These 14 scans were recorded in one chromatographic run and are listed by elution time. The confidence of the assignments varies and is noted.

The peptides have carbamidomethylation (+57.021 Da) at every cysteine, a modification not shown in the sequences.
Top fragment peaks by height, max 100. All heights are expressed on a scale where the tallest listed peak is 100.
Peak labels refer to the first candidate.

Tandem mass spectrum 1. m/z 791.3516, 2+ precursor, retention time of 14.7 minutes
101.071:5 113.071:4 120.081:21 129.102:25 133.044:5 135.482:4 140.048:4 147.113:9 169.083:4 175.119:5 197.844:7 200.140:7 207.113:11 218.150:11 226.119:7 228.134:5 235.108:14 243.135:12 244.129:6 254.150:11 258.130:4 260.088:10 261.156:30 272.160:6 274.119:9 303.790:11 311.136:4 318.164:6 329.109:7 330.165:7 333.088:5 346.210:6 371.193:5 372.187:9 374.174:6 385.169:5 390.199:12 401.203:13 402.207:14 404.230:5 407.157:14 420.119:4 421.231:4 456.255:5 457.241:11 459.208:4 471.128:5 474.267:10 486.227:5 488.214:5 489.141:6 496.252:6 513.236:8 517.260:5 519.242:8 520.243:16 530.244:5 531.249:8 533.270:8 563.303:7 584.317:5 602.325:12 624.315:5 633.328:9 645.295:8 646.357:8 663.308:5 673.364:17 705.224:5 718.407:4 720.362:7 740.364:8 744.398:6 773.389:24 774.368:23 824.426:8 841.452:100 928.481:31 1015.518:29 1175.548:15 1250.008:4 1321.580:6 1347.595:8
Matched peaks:
101.071	Q immonium
120.081	F immonium
129.102	y1-H2O
133.044	C(cam) immonium
147.113	y1
200.140	y2-H2O
207.113	a2
218.150	y2
235.108	b2
260.088	internal SGD
274.119	b3-H2O
333.088	internal GDC
346.210	y3
407.157	b4
420.119	internal SGDC
421.231	y8 2+
456.255	y4-H2O
457.241	y4-NH3
474.267	y4
496.252	internal PAAQQ
602.325	y5
624.315	internal PAAQQQ
673.364	y6
744.398	y7
824.426	y8-NH3
841.452	y8
928.481	y9
1015.518	y10
1175.548	y11
1347.595	y13
Shortlist:
1. FSGDCSSPAAQQQAK (99%)
Precursor error: -0.2 ppm; From protein: Sushi, von Willebrand factor type A, EGF and pentraxin domain-containing protein 1-like (LOC116291852, A0A6P8HQJ9); Order not shown by the fragments: F1-S2, G3-D4

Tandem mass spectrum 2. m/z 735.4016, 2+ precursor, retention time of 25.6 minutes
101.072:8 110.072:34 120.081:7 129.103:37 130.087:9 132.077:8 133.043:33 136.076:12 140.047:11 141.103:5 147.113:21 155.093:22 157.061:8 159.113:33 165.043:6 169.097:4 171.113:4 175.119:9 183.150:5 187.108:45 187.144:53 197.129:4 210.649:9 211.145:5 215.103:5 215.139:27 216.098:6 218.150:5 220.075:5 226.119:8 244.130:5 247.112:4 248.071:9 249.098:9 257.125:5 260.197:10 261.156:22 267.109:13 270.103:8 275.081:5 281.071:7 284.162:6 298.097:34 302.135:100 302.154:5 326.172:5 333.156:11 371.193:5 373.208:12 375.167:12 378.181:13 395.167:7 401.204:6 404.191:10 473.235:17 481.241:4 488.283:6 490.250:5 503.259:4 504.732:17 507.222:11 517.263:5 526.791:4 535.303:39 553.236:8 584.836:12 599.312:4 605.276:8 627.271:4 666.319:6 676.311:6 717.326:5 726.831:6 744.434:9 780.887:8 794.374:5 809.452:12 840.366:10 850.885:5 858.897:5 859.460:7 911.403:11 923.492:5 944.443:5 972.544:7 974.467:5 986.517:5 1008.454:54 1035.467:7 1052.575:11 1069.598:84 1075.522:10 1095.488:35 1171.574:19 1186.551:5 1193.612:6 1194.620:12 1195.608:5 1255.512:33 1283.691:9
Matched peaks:
101.072	Q immonium
129.103	y1-H2O
130.087	y1-NH3
147.113	y1
159.113	a2
169.097	b2-H2O
187.108	b2
244.130	y2-NH3
261.156	y2
302.135	b3
326.172	internal PLD
373.208	a4
401.204	b4
488.283	y4
526.791	y9-NH3 2+
535.303	y9 2+
584.836	y10 2+
599.312	y5-NH3
744.434	y6
859.460	y7
972.544	y8
1052.575	y9-NH3
1069.598	y9
1283.691	y11
Shortlist:
1. SVDVPLDKQNINK (99%)
Precursor error: +0.1 ppm; From protein: 60S ribosomal protein L27 (LOC116301138, A0A6P8IGQ3); Order not shown by the fragments: S1-V2, K8-Q9, N10-I11

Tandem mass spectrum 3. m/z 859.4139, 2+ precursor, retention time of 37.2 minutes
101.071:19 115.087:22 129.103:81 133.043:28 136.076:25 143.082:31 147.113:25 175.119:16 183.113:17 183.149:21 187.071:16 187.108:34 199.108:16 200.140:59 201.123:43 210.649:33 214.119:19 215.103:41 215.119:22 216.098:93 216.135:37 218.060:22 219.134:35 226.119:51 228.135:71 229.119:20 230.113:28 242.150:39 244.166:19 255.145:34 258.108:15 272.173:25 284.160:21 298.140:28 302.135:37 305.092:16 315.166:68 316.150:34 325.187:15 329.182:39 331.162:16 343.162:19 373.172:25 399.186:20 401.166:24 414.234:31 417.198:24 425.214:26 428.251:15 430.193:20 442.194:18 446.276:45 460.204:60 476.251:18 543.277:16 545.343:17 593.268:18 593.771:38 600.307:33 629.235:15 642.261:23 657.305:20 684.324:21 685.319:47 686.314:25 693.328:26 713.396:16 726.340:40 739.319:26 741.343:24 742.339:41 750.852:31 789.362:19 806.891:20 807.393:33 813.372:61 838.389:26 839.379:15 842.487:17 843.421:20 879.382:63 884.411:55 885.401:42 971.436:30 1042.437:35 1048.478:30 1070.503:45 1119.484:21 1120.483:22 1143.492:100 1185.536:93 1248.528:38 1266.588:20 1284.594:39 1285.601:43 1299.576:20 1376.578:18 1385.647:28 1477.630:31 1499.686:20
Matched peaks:
101.071	Q immonium
199.108	b2-NH3
201.123	y2-H2O
216.135	b2
219.134	y2
230.113	internal AAS
302.135	internal SVD
315.166	y3-H2O
316.150	y3-NH3
329.182	internal TNL
331.162	b3
373.172	internal KDE
417.198	y4-NH3
425.214	internal PQGAA
428.251	internal VTNL
430.193	internal DVTN
442.194	b4-H2O
460.204	b4
593.268	b12 2+
684.324	b14-H2O 2+
685.319	b6
693.328	b14 2+
741.343	b15-H2O 2+
742.339	b7
806.891	b16 2+
807.393	y16-NH3 2+
813.372	b8
884.411	b9
971.436	b10
1070.503	b11
1185.536	b12
1266.588	b13-H2O
1284.594	b13
1285.601	b13 13C
1385.647	b14
1499.686	b15
Shortlist:
1. SKDEPQGAASVDVTNLS (99%)
Precursor error: -2.0 ppm; From protein: Sorting nexin-2 (LOC116297462, A0A6P8IA27); Order not shown by the fragments: S1-K2, P5-Q6

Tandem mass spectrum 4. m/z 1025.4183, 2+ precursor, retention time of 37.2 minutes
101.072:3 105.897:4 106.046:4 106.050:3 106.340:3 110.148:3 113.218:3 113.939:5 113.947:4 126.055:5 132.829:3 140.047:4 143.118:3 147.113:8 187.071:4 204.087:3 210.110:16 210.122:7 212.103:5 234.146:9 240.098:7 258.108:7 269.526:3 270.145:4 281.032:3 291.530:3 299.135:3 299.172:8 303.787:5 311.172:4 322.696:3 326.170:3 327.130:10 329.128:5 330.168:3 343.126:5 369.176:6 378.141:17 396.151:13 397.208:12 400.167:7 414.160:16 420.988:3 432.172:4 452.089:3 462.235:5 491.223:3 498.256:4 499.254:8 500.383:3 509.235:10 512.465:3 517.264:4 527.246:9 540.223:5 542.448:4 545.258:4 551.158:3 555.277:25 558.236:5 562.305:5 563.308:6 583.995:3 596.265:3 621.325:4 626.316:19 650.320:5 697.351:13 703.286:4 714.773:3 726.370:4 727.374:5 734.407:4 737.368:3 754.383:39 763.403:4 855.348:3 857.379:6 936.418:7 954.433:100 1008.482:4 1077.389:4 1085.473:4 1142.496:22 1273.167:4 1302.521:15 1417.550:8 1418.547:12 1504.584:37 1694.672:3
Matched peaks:
147.113	y1
187.071	b2
234.146	y2
240.098	b3-H2O
258.108	b3
327.130	b4-H2O
329.128	internal PCA
397.208	y3
400.167	internal PCAA
414.160	b5-H2O
432.172	b5
498.256	y4
517.264	a6
527.246	b6-H2O
545.258	b6
555.277	y5
558.236	internal PCAAGT
626.316	y6
697.351	y7
857.379	y8
936.418	y9-H2O
954.433	y9
1077.389	b11-H2O
1085.473	y10
1142.496	y11
1302.521	y12
1417.550	y13
1418.547	y13 13C
1504.584	y14
Shortlist:
1. EGASSISDCGMPCAAGTYSK isolated at M+1 (90%)
From protein: Sushi, von Willebrand factor type A, EGF and pentraxin domain-containing protein 1-like (LOC116291852, A0A6P8HQJ9); Order not shown by the fragments: E1-G2

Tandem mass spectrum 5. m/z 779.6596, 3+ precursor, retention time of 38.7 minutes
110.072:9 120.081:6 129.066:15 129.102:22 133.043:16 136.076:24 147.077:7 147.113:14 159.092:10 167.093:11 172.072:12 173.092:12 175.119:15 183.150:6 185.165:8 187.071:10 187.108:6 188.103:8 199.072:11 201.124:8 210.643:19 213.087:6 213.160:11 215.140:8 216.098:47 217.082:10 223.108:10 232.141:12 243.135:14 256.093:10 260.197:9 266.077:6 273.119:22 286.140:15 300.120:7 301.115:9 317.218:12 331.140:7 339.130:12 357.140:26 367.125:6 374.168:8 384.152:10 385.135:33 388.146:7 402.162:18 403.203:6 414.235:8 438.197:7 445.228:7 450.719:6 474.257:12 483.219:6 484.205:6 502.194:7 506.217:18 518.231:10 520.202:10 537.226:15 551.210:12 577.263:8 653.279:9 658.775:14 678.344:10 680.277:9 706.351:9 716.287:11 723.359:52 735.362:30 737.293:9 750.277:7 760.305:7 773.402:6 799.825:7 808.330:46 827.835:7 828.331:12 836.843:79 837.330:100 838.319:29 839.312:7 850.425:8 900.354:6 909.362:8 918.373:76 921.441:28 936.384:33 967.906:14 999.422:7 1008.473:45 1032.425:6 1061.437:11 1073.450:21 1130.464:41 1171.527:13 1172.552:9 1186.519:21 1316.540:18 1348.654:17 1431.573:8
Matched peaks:
110.072	H immonium
133.043	C(cam) immonium
136.076	Y immonium
159.092	W immonium
172.072	internal NG
175.119	y1
187.071	internal GE
187.108	internal VS
188.103	a2
199.072	b2-NH3
216.098	b2
217.082	internal SE
232.141	y2
256.093	b3-NH3
273.119	b3
286.140	internal GEV
300.120	internal PSD
301.115	internal NGE
357.140	internal GPSD
374.168	a4
384.152	b4-H2O
385.135	b4-NH3
402.162	b4
483.219	b5-H2O
484.205	b5-NH3
506.217	y4
537.226	y9 2+
658.775	y11 2+
680.277	internal PSDWGH
716.287	y12 2+
750.277	y6
799.825	y14-NH3 2+
808.330	y14 2+
827.835	y15-H2O 2+
828.331	y15-NH3 2+
836.843	y15 2+
909.362	y16-H2O 2+
918.373	y16 2+
936.384	y8
967.906	y17 2+
1032.425	y18 2+
1073.450	y9
1130.464	y10
1316.540	y11
1431.573	y12
Shortlist:
1. TNGEVYGPSDWGHVSEDCNGR isolated at M+1 (99%)
From protein: Carbonic anhydrase (LOC116306277, A0A6P8IXM9); Order not shown by the fragments: T1-N2, P8-S9, V14-S15, E16-D17, C18-N19

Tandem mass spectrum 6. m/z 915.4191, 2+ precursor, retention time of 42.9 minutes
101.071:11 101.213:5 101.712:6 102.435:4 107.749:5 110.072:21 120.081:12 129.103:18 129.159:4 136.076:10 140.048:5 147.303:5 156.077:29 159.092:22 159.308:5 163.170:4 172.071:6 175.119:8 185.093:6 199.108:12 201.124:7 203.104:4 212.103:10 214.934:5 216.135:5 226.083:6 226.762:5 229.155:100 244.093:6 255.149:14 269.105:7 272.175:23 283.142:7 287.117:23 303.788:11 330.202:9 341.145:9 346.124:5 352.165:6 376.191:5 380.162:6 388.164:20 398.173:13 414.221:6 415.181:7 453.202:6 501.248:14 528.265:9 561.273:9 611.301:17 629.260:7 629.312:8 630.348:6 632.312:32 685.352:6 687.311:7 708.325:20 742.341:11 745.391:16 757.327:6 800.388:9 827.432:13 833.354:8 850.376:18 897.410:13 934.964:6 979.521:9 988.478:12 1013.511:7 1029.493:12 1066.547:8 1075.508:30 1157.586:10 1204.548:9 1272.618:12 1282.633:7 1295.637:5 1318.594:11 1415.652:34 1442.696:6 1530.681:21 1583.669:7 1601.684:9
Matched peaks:
159.092	W immonium
175.119	y1
272.175	a2
341.145	internal PNE
376.191	y3
561.273	y5
632.312	y6
708.325	y13 2+
745.391	y7
757.327	y14-NH3 2+
988.478	y9
1075.508	y10
1204.548	y11
1318.594	y12
1415.652	y13
1530.681	y14
Shortlist:
1. WLDPNESNEIANANSR (90%)
Precursor error: -5.7 ppm; From protein: Ribosomal protein L19 (LOC116290129, A0A6P8HJW1); Order not shown by the fragments: W1-L2, N8-E9, N12-A13, N14-S15

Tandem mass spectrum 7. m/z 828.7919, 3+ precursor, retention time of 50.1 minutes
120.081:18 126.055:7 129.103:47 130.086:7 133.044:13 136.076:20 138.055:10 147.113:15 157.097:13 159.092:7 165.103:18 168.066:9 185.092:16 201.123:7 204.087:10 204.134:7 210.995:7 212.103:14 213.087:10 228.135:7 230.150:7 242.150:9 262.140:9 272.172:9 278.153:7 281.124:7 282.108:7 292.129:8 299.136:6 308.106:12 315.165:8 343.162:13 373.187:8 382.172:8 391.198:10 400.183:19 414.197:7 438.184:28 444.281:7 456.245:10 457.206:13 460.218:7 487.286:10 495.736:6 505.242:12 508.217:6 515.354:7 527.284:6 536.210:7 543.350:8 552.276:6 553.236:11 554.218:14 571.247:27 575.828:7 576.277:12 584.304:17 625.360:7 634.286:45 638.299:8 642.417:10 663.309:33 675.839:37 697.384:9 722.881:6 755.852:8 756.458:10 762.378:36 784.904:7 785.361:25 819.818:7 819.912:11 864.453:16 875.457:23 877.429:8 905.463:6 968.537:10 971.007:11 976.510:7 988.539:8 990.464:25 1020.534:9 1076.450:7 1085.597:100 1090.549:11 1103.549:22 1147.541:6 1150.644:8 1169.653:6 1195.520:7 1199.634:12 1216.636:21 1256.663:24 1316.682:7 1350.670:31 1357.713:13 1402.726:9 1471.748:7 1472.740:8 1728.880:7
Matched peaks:
129.103	y1-H2O
130.086	y1-NH3
133.044	C(cam) immonium
147.113	y1
157.097	b3-H2O 2+
230.150	b2
444.281	b4
495.736	y8 2+
515.354	a5
543.350	b5
552.276	y9 2+
575.828	b11-H2O 2+
625.360	b12-H2O 2+
634.286	y5
642.417	b6
756.458	b7
762.378	y6
864.453	y15 2+
968.537	b9
971.007	y17 2+
990.464	y8
1020.534	y18 2+
1103.549	y9
1150.644	b11-H2O
1216.636	y10
1402.726	y12
Shortlist:
1. KTTIVVNPN[Deamidated]LSVLINNKPCTEK isolated at M+1 (90%)
From protein: Vitellogenin-1-like isoform X1 (LOC116292966, A0A6P8HU09); Order not shown by the fragments: K1-T2, T3-I4, P8-N9, S11-V12, P18-E21

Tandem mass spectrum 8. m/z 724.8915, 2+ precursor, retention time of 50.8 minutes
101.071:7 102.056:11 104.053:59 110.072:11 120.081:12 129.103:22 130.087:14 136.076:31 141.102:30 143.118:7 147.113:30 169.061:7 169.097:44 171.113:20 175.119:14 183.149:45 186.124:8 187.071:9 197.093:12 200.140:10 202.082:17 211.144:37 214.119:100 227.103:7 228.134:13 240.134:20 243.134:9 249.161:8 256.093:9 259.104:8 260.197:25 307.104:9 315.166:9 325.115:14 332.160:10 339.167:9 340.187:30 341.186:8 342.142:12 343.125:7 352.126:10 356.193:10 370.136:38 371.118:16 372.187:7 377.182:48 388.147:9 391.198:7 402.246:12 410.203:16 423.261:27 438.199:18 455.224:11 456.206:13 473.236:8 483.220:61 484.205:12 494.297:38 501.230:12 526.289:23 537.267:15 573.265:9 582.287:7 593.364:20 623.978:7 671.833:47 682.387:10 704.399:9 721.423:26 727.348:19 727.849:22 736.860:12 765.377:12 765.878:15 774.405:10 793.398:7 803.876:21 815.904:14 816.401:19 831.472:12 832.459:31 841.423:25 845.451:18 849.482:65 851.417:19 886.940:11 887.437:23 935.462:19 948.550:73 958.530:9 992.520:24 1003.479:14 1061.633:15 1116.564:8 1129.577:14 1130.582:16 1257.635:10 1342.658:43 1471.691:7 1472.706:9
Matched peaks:
101.071	Q immonium
102.056	a1
129.103	y1-H2O
130.087	y1-NH3
136.076	Y immonium
147.113	y1
169.061	b2-H2O
187.071	b2
256.093	b3-H2O
259.104	internal GSN
260.197	y2
315.166	internal SNL
356.193	internal VQQ
370.136	b4-H2O
371.118	b4-NH3
372.187	internal GSNL
388.147	b4
423.261	y3
473.236	a5
483.220	b5-H2O
484.205	b5-NH3
494.297	y4
501.230	b5
582.287	b6-H2O
593.364	y5
704.399	y6-NH3
721.423	y6
832.459	y7-NH3
849.482	y7
948.550	y8
1061.633	y9
Shortlist:
1. EGSNLVQQVAYLK (99%)
Precursor error: +0.9 ppm; From protein: Rootletin-like isoform X1 (LOC116290534, A0A6P8HCS5); Order not shown by the fragments: E1-G2, S3-N4

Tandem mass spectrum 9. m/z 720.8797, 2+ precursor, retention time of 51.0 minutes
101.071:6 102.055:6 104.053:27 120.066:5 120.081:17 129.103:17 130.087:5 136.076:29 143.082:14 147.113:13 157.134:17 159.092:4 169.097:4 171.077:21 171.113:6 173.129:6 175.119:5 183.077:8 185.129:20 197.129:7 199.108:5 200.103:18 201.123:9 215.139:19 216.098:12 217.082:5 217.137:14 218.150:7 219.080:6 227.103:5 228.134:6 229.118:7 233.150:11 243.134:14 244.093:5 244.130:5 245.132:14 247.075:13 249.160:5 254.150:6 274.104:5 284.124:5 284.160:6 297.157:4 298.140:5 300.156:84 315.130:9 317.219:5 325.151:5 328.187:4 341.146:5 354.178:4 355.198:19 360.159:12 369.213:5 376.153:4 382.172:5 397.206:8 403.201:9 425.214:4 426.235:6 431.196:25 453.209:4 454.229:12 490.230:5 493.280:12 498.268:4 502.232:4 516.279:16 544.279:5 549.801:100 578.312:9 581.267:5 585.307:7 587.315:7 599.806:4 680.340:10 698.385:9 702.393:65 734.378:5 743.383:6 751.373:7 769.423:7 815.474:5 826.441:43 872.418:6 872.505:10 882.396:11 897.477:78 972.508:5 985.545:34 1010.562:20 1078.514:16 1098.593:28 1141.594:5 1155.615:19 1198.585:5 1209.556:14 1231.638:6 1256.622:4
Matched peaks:
101.071	Q immonium
104.053	M immonium
129.103	y1-H2O
130.087	y1-NH3
147.113	y1
157.134	a2
185.129	b2
200.103	internal AGA
201.123	y2-NH3
218.150	y2
300.156	b3
317.219	y3
325.151	internal AN[Ammonia-loss]GV
360.159	internal LDM
382.172	internal N[Ammonia-loss]GVQ
403.201	a4
431.196	b4
544.279	b5
698.385	y7
743.383	b8
769.423	y8
826.441	y9
897.477	y10
1010.562	y11
1141.594	y12
1256.622	y13
Shortlist:
1. ALDMIAGAN[Ammonia-loss]GVQVAK (45%)
2. ALDMIAGANGVQ[Ammonia-loss]VAK (30%)
Too few site-determining ions to place the modification firmly.

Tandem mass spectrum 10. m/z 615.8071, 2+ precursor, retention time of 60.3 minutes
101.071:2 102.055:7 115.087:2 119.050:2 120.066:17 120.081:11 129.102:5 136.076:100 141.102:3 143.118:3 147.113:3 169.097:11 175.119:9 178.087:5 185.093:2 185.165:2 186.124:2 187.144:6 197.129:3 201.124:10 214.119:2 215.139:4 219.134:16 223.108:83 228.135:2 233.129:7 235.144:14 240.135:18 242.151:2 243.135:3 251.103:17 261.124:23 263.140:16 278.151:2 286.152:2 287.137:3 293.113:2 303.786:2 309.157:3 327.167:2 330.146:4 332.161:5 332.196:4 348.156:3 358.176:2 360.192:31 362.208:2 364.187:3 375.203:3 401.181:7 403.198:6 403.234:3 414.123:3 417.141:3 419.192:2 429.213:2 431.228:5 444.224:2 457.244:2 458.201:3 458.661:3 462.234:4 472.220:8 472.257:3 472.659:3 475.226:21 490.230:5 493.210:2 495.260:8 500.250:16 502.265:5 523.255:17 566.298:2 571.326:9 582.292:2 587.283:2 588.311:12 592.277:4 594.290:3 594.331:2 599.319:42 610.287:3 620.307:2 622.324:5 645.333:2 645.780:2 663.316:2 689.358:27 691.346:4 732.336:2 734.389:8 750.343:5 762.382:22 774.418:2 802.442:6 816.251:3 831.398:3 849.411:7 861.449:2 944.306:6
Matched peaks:
102.055	y1-H2O
120.066	y1
120.081	F immonium
136.076	Y immonium
201.124	y2-H2O
219.134	y2
332.161	b3
360.192	internal PYV
362.208	internal VYV
364.187	y3-H2O
401.181	b4-H2O
403.198	internal FPSA
419.192	b4
431.228	internal APYV
462.234	a5
472.220	b5-H2O
490.230	b5
523.255	internal PYVY
587.283	b6
622.324	internal PYVYV
732.336	b7-H2O
750.343	b7
831.398	b8-H2O
849.411	b8
Shortlist:
1. SFPSAPYVYVT (99%)
Precursor error: +2.3 ppm; From protein: Uncharacterized protein LOC116292207 (LOC116292207, A0A6P8HHL5); Order not shown by the fragments: S1-P3

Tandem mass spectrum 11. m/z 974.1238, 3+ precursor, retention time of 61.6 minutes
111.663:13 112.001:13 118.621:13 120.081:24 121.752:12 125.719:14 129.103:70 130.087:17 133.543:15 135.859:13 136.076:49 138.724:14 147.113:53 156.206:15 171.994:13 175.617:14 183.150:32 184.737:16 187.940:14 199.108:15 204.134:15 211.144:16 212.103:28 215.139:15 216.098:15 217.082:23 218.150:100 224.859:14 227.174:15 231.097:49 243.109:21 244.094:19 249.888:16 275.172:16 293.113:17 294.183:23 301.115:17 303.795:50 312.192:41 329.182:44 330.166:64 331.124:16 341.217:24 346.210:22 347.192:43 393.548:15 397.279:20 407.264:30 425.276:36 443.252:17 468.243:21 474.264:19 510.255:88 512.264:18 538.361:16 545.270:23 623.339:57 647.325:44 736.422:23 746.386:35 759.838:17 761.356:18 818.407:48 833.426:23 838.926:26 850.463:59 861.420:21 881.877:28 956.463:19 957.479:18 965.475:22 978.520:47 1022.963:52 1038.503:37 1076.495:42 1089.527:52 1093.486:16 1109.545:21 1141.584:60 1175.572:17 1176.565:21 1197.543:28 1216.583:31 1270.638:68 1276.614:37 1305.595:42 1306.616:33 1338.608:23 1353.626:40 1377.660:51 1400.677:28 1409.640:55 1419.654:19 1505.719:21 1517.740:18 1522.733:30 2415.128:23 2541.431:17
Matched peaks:
129.103	y1-H2O
130.087	y1-NH3
136.076	Y immonium
147.113	y1
212.103	b2
217.082	internal SE
218.150	y2
227.174	internal LL
231.097	internal TE
243.109	internal QN
293.113	internal EY
329.182	y3-H2O
330.166	y3-NH3
341.217	internal NLL
347.192	y3
510.255	y4
545.270	b10 2+
623.339	y5
647.325	b6
736.422	y6
746.386	b7
761.356	b14 2+
833.426	y7-NH3
850.463	y7
861.420	b8
881.877	b16-NH3 2+
957.479	b9-NH3
978.520	y8
1089.527	b10
1141.584	y9
1176.565	b11
1197.543	b21-NH3 2+
1270.638	y10
1305.595	b12
Shortlist:
1. NPNAHLVDLDSEN[Deamidated]TEEYQNLLYEAK (45%)
2. NPNAHLVDLDSENTEEYQNLLYEAK isolated at M+1 (40%)
A deamidated peptide is hard to tell from a heavier isotope of the unmodified one.
From protein: Ras GTPase-activating-like protein IQGAP1 isoform X1 (LOC116297454, A0A6P8IA18)

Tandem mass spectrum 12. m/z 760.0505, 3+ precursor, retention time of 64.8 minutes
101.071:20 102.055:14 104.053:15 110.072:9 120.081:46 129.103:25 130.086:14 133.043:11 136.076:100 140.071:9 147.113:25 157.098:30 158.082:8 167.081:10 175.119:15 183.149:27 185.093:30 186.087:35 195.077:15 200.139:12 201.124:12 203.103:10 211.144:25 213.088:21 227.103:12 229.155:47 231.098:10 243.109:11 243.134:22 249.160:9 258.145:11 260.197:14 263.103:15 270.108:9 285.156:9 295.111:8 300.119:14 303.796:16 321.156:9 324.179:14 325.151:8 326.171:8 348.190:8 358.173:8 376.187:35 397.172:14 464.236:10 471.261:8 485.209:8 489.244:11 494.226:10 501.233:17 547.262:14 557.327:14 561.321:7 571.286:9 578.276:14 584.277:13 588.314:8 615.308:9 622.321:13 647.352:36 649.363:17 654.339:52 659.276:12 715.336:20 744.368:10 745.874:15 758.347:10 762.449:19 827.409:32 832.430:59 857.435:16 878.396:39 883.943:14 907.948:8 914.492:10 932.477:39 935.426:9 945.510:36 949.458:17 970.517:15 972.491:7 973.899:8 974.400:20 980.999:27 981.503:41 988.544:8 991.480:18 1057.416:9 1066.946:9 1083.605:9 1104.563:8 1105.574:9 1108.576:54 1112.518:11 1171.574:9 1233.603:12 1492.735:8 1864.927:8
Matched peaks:
102.055	a1
110.072	H immonium
129.103	y1-H2O
130.086	y1-NH3
136.076	Y immonium
147.113	y1
203.103	a2
213.088	b2-H2O
231.098	b2
258.145	y2-H2O
300.119	b3-H2O
358.173	y6 2+
397.172	b4-H2O
464.236	y4
471.261	internal PPLY
494.226	b5-H2O
578.276	y5
615.308	internal PPLYGS
654.339	y17 3+
715.336	y6
745.874	y13 2+
827.409	y14 2+
878.396	y7
883.943	y15 2+
907.948	b16 2+
932.477	y16 2+
972.491	y17-NH3 2+
980.999	y17 2+
981.503	y17 2+ 13C
991.480	y8
1104.563	y9
1105.574	y9 13C
1233.603	y10
Shortlist:
1. ETSPPLYGSLELIYHNSTEK (99%)
Precursor error: +5.8 ppm; From protein: N-acetylgalactosamine kinase-like (LOC116295842, A0A6P8HWA6); Order not shown by the fragments: E1-T2, G8-L10, S17-E19

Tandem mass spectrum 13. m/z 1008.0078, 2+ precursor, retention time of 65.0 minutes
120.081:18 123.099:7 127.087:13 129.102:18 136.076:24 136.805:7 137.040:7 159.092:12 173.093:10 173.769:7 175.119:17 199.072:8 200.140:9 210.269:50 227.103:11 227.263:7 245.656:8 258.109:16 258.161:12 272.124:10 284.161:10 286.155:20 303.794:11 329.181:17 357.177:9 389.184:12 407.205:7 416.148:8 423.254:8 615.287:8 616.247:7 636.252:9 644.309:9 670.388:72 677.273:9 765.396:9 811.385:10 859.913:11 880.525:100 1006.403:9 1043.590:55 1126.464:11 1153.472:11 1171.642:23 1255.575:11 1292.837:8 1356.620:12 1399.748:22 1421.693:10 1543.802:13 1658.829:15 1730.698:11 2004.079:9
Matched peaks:
136.076	Y immonium
173.093	a2
175.119	y1
227.103	internal PE
258.109	b3
272.124	internal GVD
329.181	a4
357.177	b4
389.184	internal QYP
616.247	b7
670.388	y6
880.525	y8
1043.590	y9
1171.642	y10
1399.748	y12
1543.802	y14
1658.829	y15
Shortlist:
1. AEGVDGSDLQYPIPEGVLR (99%)
Precursor error: +0.2 ppm; From protein: Extended synaptotagmin-2-like (LOC116300826, A0A6P8IFY4); Order not shown by the fragments: A1-G3, G6-S7, D8-L9, P12-I13, P14-L18

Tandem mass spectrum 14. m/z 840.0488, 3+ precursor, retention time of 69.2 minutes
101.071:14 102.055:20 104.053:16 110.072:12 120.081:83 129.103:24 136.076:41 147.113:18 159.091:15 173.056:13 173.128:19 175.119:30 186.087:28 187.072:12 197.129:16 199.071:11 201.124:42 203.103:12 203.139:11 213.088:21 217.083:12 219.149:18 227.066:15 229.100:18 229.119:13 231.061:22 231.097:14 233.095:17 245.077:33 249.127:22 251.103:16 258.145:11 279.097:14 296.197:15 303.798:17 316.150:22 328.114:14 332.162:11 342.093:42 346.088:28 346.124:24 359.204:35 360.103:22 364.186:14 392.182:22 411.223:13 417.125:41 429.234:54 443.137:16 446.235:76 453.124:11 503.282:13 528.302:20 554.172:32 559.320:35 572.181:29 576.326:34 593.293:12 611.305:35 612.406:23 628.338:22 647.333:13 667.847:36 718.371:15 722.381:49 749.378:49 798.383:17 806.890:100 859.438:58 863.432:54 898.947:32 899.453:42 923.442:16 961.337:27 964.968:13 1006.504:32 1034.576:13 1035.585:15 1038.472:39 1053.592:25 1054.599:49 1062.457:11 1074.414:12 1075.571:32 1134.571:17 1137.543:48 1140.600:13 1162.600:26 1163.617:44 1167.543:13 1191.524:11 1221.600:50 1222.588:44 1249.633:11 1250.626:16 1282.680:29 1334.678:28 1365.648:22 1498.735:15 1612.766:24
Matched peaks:
101.071	Q immonium
102.055	a1
104.053	M immonium
110.072	H immonium
120.081	F immonium
136.076	Y immonium
175.119	y1
217.083	a2
227.066	b2-H2O
245.077	b2
332.162	internal M[Oxidation]AL
342.093	b3-H2O
359.204	y3
360.103	b3
364.186	internal YLS
446.235	y4
559.320	y5
611.305	y10 2+
667.847	y11 2+
722.381	y6
749.378	y12 2+
859.438	y7
1006.504	y8
1134.571	y9
1221.600	y10
1334.678	y11
Shortlist:
1. EDDESM[Oxidation]ALNYLSQFHYISPSR (99%)
Precursor error: +5.1 ppm; From protein: Hatching enzyme-like (LOC116291179, A0A6P8HNG7); Order not shown by the fragments: E1-D2, E4-N9, P19-S20

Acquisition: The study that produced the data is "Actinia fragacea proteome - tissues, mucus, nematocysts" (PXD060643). Source species: Actinia fragacea. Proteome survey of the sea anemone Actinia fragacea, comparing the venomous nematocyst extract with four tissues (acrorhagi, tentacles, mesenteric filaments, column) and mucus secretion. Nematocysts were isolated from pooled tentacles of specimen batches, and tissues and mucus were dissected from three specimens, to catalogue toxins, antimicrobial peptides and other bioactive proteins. Conditions of this sample: extract: SDT buffer protein extract, trypsin digest. Protease used: trypsin. Spectra from Q Exactive HF, fragmentation method HCD.